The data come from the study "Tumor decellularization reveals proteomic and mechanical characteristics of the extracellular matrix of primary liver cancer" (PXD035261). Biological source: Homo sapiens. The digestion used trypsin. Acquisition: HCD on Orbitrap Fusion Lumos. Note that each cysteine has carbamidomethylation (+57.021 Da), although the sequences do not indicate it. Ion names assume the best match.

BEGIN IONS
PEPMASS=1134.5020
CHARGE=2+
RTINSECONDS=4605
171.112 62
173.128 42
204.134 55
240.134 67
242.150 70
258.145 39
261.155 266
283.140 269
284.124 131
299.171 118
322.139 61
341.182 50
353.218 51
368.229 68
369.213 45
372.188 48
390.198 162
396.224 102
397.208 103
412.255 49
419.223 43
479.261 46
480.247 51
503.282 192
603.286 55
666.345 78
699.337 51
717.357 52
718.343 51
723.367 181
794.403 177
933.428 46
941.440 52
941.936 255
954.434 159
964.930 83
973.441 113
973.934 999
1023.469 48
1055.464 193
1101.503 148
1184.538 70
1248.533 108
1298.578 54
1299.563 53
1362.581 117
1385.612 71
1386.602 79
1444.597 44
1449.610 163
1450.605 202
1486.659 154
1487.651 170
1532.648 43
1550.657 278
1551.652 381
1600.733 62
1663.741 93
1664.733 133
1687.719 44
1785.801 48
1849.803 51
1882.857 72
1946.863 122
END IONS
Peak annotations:
y2 204.134
y3 261.155
internal-PGQ[+0.9840] 284.124
b3 322.139
y4-H2O 372.188
y4 390.198
internal-PGQ[+0.9840]I 397.208
y5 503.282
y6 666.345
b7 718.343
y7 723.367
y8 794.403
y18-CH4SO²⁺ 941.936
y9 954.434
y18-H2O²⁺ 964.930
y18²⁺ 973.934
y19-CH4SO²⁺ 1023.469
y19²⁺ 1055.464
y10 1101.503
y11-CH4SO 1184.538
y11 1248.533
y12-CH4SO 1298.578
y12 1362.581
y13-CH4SO 1385.612
y13 1449.610
y13 13C 1450.605
y14-CH4SO 1486.659
y14-CH4SO 13C 1487.651
y14-H2O 1532.648
y14 1550.657
y14 13C 1551.652
y15 1663.741
y15 13C 1664.733
y17-CH4SO 1785.801
y17 1849.803
y18-CH4SO 1882.857
y18 1946.863
Proposed peptide: SAYPGQ[+0.9840]ITSNM[+15.9949]FCAGYLEGGK
Estimated probability: 0.85
Modified residues: deamidation on Q6 and oxidation on M11; Elemental formula: C98H146N24O34S2; Calculated monoisotopic mass: 2266.9875 Da; Bonds covered: 17 of 20; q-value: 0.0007; Neutral mass: 2266.989 Da; Stretches of unproven order: S1-A2, G5-Q6, G20-K21